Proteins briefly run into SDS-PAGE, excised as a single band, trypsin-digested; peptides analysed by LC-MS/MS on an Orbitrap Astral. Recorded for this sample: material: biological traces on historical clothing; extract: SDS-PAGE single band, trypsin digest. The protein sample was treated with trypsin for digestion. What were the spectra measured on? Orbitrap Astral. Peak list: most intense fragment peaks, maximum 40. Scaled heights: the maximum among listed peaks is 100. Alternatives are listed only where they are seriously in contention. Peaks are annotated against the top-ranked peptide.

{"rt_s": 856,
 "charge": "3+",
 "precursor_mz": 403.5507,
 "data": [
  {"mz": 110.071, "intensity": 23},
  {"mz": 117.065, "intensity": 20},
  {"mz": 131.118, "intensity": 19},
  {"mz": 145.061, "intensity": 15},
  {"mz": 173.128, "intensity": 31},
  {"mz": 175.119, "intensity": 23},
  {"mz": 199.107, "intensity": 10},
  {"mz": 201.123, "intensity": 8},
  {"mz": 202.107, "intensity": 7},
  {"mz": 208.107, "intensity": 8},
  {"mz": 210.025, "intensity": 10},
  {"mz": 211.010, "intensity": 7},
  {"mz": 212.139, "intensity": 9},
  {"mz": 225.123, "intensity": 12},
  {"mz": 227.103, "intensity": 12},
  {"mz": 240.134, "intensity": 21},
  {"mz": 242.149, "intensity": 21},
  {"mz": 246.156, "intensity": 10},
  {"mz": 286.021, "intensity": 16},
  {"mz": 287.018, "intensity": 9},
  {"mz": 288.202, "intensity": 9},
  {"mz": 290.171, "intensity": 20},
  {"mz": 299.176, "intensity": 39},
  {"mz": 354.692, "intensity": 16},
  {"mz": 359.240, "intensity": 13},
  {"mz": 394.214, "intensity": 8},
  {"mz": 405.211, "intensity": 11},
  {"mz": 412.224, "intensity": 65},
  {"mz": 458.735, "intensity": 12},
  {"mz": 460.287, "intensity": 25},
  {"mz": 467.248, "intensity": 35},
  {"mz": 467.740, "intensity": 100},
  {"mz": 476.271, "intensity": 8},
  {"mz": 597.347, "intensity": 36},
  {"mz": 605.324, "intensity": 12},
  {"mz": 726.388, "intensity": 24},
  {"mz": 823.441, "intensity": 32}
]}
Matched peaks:
mz,ion
175.119,y1 +R
246.156,y2 +A
359.240,y3 +L
460.287,y4 +T
597.347,y5 +H
299.176,y5²⁺
726.388,y6 +E
823.441,y7 +P
412.224,y7²⁺
145.061,b2 +GS
290.171,y5-H2O²⁺
354.692,y6-H2O²⁺
467.248,y8-H2O²⁺
467.740,y8-NH3²⁺
240.134,b3-H2O
117.065,a2
173.128,int. SI-CO
199.107,int. PE-CO
201.123,int. SI
227.103,int. PE
242.149,int. IQ
110.071,imm(H)
Top candidate: GSIQPEHTLAR - 0.50; GSLQPEHTLAR - 0.50
The I/L forms fit the peaks equally well.
Neutral mass: 1207.630 Da